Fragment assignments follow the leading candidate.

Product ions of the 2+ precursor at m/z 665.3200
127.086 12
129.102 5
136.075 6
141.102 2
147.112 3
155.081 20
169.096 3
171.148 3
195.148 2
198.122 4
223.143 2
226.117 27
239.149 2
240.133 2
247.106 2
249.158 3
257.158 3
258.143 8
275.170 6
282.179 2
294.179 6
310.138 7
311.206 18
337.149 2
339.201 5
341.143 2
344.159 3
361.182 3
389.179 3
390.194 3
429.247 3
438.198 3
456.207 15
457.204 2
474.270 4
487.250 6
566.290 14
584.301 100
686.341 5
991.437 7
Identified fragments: y5 = 584.301 | b3 = 226.117 | b2 = 155.081 | a4 = 311.206 | y5-H2O = 566.290 | a2 = 127.086 | y2-NH3 = 258.143 | int(DPP) = 310.138 | y8 = 991.437 | y2 = 275.170 | immonium Y = 136.075 | y4 = 487.250 | y1-H2O = 129.102 | b4 = 339.201 | a3 = 198.122 | int(PPDQ) = 438.198 | y2-H2O = 257.158 | y1 = 147.112 | y3 = 390.194 | int(PA) = 169.096 | int(PAL) = 282.179 | int(PDQ) = 341.143 | int(PA-CO) = 141.102
Best hit: GPALYEDPPDQK - 99%
Modified residues: none
Elemental formula: C59H88N14O21
Theoretical neutral mass: 1328.6248 Da
Precursor error: +0.5 ppm
Explained intensity: 81%
Organism: Homo sapiens

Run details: The sample comes from Homo sapiens. Fragmentation mode: HCD.